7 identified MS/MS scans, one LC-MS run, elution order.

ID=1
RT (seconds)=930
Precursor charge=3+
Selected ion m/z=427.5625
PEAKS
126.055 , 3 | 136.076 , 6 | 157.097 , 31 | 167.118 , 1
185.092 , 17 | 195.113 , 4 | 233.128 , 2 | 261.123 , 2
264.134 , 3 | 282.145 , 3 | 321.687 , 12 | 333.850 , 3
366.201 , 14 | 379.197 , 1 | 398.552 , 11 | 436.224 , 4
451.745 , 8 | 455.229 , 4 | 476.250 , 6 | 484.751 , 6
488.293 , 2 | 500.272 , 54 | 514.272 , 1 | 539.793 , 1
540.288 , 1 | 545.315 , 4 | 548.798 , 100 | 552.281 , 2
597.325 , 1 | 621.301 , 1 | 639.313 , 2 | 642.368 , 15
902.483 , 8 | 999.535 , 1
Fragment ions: 548.80 (y10 2+); 500.27 (y9 2+); 157.10 (a2); 185.09 (b2); 642.37 (y6); 366.20 (y10 3+); 321.69 (y6 2+); 398.55 (y11 3+); 451.75 (y8 2+); 902.48 (y8); 136.08 (Imm-Y); 476.25 (b5); 545.32 (y5); 195.11 (internal PP); 455.23 (internal PPPY); 264.13 (b3-H2O); 282.15 (b3); 333.85 (y9 3+); 639.31 (b6); 261.12 (internal PY); 233.13 (internal PY-CO); 488.29 (y4); 552.28 (internal PPPPY); 379.20 (b4); 167.12 (internal PP-CO); 540.29 (y10-NH3 2+); 999.54 (y9); 597.33 (y11 2+); 621.30 (b6-H2O)
ID: SPPPPYPGNARK (99%)
Monoisotopic mass: 1279.6673 Da

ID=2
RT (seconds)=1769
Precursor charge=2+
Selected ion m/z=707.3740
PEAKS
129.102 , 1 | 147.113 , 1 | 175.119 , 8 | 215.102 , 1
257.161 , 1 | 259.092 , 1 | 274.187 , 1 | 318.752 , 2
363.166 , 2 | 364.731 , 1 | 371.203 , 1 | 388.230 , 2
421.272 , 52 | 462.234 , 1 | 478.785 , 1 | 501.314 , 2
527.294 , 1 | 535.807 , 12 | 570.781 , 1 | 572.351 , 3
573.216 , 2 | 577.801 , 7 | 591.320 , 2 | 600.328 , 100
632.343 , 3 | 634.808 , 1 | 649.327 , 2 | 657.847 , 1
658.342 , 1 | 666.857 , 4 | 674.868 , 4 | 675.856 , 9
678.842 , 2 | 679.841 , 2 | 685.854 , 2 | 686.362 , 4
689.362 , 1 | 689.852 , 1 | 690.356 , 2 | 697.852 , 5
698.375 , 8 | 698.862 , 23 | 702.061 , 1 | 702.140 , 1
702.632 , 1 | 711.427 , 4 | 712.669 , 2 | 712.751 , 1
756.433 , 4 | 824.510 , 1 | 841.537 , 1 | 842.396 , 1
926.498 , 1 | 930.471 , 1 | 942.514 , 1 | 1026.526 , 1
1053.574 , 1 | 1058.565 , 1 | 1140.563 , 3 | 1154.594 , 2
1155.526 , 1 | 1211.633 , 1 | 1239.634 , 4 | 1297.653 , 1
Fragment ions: 600.33 (y10 2+); 421.27 (y7 2+); 698.86 (precursor-NH3 2+); 535.81 (y9 2+); 698.38 (precursor-H2O 2+); 175.12 (y1); 1239.63 (b11); 711.43 (y6-NH3); 572.35 (y5); 1140.56 (b10); 591.32 (y10-H2O 2+); 388.23 (y3); 649.33 (y11-NH3 2+); 501.31 (y4); 573.22 (b5); 215.10 (b2); 1053.57 (y9-NH3); 842.40 (b7); 478.79 (y8 2+); 824.51 (y7-NH3); 274.19 (y2); 371.20 (y3-NH3); 1211.63 (a11); 841.54 (y7); 364.73 (y6 2+); 527.29 (y9-NH3 2+); 570.78 (b10 2+); 257.16 (y2-NH3); 657.85 (y11 2+); 1026.53 (b9); 1297.65 (y11-NH3)
ID: VDENDIRALNVR (99%)
Monoisotopic mass: 1412.7372 Da

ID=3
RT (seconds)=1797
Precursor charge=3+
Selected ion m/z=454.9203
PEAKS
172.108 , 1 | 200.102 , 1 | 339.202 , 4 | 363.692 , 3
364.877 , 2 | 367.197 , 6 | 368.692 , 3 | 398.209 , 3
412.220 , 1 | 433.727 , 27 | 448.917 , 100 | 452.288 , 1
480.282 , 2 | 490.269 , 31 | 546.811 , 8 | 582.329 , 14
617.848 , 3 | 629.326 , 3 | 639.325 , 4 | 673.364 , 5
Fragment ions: 448.92 (precursor-H2O 3+); 490.27 (y8 2+); 433.73 (y7 2+); 582.33 (y10 2+); 546.81 (y9 2+); 367.20 (b4-NH3); 617.85 (y11 2+); 398.21 (y6 2+); 480.28 (b5-NH3); 364.88 (y9 3+); 200.10 (b2); 172.11 (a2)
ID: QAALIAYATRER (99%)
Monoisotopic mass: 1361.7415 Da

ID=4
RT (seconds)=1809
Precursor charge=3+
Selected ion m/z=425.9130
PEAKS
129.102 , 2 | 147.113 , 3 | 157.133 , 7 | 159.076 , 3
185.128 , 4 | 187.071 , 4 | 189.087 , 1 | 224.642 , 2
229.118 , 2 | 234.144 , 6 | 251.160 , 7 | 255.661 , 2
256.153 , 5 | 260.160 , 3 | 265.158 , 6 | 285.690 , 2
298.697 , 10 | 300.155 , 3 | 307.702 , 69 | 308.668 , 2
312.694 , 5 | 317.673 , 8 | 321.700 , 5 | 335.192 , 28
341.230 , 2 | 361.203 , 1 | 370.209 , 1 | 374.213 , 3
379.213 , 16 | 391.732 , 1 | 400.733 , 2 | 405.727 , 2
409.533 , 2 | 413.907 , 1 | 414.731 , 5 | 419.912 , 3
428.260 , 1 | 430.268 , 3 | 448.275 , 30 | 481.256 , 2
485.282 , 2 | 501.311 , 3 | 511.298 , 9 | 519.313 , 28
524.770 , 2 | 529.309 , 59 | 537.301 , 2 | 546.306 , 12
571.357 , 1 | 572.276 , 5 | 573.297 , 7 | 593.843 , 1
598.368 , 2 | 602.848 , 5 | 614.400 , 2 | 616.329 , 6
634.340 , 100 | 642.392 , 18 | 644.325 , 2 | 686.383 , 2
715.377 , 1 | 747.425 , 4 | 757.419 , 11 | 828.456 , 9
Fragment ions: 634.34 (y6); 529.31 (b5); 448.28 (y4); 519.31 (y5); 335.19 (y3); 642.39 (b6); 379.21 (b7 2+); 546.31 (y10 2+); 757.42 (b7); 828.46 (b8); 511.30 (b5-H2O); 317.67 (y6 2+); 157.13 (a2); 265.16 (b5 2+); 616.33 (y6-H2O); 234.14 (y2); 414.73 (b8 2+); 321.70 (b6 2+); 602.85 (y11 2+); 312.69 (b6-H2O 2+); 256.15 (b5-H2O 2+); 187.07 (internal DA); 185.13 (b2); 747.43 (y7); 374.21 (y7 2+); 419.91 (precursor-H2O 3+); 430.27 (y4-H2O); 147.11 (y1); 300.16 (internal IDA); 501.31 (a5); 260.16 (y5 2+); 159.08 (internal DA-CO); 224.64 (y4 2+); 341.23 (b3); 405.73 (b8-H2O 2+); 614.40 (a6); 129.10 (y1-H2O); 229.12 (internal ID); 537.30 (y10-H2O 2+); 308.67 (y6-H2O 2+); 593.84 (y11-H2O 2+); 189.09 (internal ST); 428.26 (b4); 370.21 (b7-H2O 2+)
ID: ALRSTIDALTSK (99%)
Monoisotopic mass: 1274.7194 Da

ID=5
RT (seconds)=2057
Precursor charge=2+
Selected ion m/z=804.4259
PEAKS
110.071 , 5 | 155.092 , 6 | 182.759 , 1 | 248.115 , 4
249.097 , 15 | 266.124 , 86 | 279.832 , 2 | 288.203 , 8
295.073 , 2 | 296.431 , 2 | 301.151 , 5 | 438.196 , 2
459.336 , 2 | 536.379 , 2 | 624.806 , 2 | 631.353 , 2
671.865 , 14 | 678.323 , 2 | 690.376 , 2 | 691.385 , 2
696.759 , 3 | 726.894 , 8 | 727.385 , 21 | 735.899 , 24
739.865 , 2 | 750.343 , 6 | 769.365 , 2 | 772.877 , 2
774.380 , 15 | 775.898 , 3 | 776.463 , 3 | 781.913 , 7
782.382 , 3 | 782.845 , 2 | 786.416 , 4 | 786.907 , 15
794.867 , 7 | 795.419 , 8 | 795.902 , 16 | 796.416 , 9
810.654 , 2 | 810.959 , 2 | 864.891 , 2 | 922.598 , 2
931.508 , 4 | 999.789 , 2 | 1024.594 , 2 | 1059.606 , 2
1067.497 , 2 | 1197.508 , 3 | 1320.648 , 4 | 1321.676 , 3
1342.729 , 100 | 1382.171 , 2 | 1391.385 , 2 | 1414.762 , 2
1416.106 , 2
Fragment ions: 1342.73 (y10); 266.12 (b2); 735.90 (y11 2+); 727.39 (y11-NH3 2+); 249.10 (b2-NH3); 671.87 (y10 2+); 795.42 (precursor-H2O 2+); 726.89 (y11-H2O 2+); 288.20 (y2); 110.07 (Imm-H); 248.12 (b2-H2O); 1320.65 (b10); 786.42 (y6-NH3); 931.51 (y7); 1059.61 (y8)
ID: HQPWKQLC(cam)LELR (90%)
Monoisotopic mass: 1606.8402 Da

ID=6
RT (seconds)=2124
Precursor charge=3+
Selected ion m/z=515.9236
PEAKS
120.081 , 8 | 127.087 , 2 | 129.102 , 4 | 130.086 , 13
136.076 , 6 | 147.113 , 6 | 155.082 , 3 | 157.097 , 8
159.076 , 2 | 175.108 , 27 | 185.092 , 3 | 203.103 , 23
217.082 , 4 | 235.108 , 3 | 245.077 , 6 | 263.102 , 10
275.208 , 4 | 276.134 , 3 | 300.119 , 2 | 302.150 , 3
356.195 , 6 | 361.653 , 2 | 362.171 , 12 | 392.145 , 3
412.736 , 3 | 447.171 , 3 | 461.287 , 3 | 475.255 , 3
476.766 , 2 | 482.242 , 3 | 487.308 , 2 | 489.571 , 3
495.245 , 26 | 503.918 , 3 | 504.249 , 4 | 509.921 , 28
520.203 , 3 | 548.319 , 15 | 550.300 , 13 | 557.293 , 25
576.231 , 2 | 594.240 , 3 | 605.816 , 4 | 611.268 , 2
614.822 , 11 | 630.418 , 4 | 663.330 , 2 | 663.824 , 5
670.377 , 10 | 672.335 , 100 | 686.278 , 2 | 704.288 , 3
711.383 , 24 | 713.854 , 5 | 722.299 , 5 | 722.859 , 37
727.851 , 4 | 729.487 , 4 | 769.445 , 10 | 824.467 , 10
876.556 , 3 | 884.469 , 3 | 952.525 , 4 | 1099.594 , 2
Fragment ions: 672.34 (y10 2+); 722.86 (y11 2+); 509.92 (precursor-H2O 3+); 175.11 (a2); 711.38 (y5); 203.10 (b2); 548.32 (y4); 130.09 (y1-NH3); 550.30 (y8 2+); 614.82 (y9 2+); 824.47 (y6); 120.08 (Imm-F); 136.08 (Imm-Y); 245.08 (internal DE); 356.20 (y5 2+); 147.11 (y1); 663.82 (y10-NH3 2+); 713.85 (y11-H2O 2+); 722.30 (b6); 129.10 (y1-H2O); 275.21 (y2); 605.82 (y9-H2O 2+); 952.53 (y7); 217.08 (internal TD); 520.20 (internal DEFQ); 185.09 (b2-H2O); 447.17 (b4); 482.24 (y11 3+); 594.24 (b5); 276.13 (internal FQ); 412.74 (y6 2+); 461.29 (y3); 704.29 (b6-H2O); 392.15 (internal DEF); 663.33 (y10-H2O 2+); 1099.59 (y8); 300.12 (b3-H2O); 476.77 (y7 2+); 576.23 (b5-H2O)
ID: TTDEFQIYSWKK (99%)
Monoisotopic mass: 1544.7511 Da

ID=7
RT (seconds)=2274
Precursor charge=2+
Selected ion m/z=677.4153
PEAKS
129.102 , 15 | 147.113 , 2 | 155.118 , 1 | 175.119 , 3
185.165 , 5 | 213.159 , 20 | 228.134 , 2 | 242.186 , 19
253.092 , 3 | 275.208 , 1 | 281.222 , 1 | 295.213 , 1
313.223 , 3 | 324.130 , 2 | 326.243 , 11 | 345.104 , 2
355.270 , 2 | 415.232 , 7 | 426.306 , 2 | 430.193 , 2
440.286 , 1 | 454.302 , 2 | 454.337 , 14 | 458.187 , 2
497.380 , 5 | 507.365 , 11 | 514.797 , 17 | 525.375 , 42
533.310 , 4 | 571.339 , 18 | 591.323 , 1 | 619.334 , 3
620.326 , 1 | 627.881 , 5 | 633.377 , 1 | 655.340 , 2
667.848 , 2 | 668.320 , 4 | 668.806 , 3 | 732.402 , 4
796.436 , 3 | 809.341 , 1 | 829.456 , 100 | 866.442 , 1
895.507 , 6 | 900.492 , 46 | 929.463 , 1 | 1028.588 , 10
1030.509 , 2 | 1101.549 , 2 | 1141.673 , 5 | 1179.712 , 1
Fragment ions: 829.46 (y7); 900.49 (y8); 525.38 (b5); 213.16 (b2); 242.19 (internal LK); 571.34 (y10 2+); 514.80 (y9 2+); 454.34 (b4); 326.24 (b3); 507.37 (b5-H2O); 1028.59 (y9); 415.23 (y7 2+); 185.17 (a2); 497.38 (a5); 1141.67 (y10); 627.88 (y11 2+); 732.40 (y6); 175.12 (y1); 313.22 (internal LKA); 426.31 (internal LLKA); 355.27 (internal LLK); 655.34 (internal PPAFIE); 1179.71 (b11)
ID: VLLKAPPAFIER (99%)
Monoisotopic mass: 1352.8180 Da

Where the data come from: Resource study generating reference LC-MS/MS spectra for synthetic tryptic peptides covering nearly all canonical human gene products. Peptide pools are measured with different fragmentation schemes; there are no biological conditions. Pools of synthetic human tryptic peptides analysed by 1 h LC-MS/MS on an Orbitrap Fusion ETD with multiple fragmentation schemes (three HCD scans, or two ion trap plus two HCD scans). Sample conditions: run type: standard. Fragmentation technique: HCD. No biological sample was used; the peptides were synthesised.